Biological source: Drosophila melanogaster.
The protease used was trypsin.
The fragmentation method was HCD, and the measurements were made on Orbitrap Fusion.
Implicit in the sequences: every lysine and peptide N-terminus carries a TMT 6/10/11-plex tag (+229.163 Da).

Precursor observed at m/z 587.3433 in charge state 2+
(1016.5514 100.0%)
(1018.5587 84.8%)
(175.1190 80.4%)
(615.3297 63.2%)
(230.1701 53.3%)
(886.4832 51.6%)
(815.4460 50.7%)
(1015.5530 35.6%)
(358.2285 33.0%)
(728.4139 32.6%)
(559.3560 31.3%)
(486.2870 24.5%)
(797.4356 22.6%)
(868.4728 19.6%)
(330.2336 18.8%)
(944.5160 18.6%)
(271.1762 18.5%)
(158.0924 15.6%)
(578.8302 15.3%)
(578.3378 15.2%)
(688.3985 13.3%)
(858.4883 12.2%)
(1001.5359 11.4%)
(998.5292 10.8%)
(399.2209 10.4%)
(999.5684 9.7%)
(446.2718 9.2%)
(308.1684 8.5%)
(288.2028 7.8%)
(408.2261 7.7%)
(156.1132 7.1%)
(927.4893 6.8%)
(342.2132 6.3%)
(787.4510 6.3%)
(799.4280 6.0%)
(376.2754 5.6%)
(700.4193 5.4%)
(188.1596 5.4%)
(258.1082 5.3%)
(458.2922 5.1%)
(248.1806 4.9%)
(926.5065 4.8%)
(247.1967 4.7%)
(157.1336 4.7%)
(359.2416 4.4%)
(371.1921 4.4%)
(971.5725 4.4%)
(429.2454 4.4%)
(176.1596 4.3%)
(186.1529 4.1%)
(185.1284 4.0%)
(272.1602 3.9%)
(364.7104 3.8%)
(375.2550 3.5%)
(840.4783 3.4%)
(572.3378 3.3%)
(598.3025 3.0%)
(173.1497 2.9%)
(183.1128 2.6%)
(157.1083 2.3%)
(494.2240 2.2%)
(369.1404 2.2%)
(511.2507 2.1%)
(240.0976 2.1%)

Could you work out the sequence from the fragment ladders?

Neutral precursor mass: 1172.672 Da, from m/z 587.3433 at charge 2+.

In the y series, reading runs from the C-terminus and begins at water plus a proton (19.018):
y1 175.1190: +156.1012 = R
y2 288.2028: +113.0838 = L/I
y3 359.2416: +71.0388 = A
y4 446.2718: +87.0302 = S
y5 559.3560: +113.0842 = L/I
y6 688.3985: +129.0425 = E
Last y -> MH+ (whole peptide): 485.28 = tentatively Q + Q, after taking off the terminal +229.16

b ions in order from the N-terminus, measured from a proton (1.007):
b1 358.2285: +357.2212 = Q with the terminal +229.16
b2 486.2870: +128.0585 = Q
b3 615.3297: +129.0427 = E
b4 728.4139: +113.0842 = L/I
b5 815.4460: +87.0321 = S
b6 886.4832: +71.0372 = A
b7 999.5684: +113.0852 = L/I
How far from the last b ion to MH+ minus water? 156.10 = R

This spectrum was matched to QQELSALR, which has a computed mass of 1172.672 Da. These steps cannot tell L from I.

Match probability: 99%
Peak identities:
y1	175.1190
b3	615.3297
tag ion	230.1701
b6	886.4832
b5	815.4460
b1	358.2285
b4	728.4139
y5	559.3560
b2	486.2870
b5-H2O	797.4356
b6-H2O	868.4728
a1	330.2336
y2-NH3	271.1762
y1-NH3	158.0924
parent-NH3 2+	578.8302
parent-H2O 2+	578.3378
y6	688.3985
a6	858.4883
b7	999.5684
y4	446.2718
y2	288.2028
y3-NH3	342.2132
a5	787.4510
y7-NH3	799.4280
a4	700.4193
int. QE	258.1082
a2	458.2922
int. AL-CO	157.1336
y3	359.2416
int. QEL	371.1921
a7	971.5725
y4-NH3	429.2454
int. AL	185.1284
int. LSA	272.1602
b3-NH3	598.3025
y1-H2O	157.1083
int. QE-H2O	240.0976